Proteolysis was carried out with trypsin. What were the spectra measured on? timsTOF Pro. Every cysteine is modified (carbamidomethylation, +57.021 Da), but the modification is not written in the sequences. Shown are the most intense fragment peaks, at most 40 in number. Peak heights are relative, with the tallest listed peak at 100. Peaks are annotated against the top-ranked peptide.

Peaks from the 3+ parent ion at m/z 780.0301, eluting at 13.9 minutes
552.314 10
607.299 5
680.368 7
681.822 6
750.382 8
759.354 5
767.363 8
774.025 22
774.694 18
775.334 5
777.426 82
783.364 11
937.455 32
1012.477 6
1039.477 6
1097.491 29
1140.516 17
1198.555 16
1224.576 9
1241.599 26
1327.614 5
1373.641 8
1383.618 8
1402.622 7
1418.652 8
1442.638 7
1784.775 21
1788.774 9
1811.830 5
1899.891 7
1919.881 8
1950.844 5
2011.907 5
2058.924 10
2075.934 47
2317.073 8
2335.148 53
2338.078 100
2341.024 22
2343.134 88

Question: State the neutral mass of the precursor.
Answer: Computed: 2337.068 Da. Method: (m/z − 1.00728) × 3.

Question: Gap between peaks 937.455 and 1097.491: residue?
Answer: Gap: 160.036 | Match: cysteine (C) with carbamidomethylation | Residue mass: 160.031

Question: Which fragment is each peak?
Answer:
ion	m/z
precursor	2338.078
y6	777.426
y16	2075.934
y7	937.455
y8	1097.491
b10	1241.599
precursor-H2O+++	774.025
y14	1784.775
y16-NH3	2058.924
y4	552.314
b10-NH3	1224.576
b11-H2O	1383.618
y5	680.368
b8	1012.477

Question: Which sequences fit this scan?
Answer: YVYKPVM(ox)DQTCCPQYTIR (confidence 99%)

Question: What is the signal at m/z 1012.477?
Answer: The peak at m/z 1012.477 belongs to b8, i.e. the first 8 residues (YVYKPVMD), charge 1+.

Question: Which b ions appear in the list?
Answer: b8 and b10.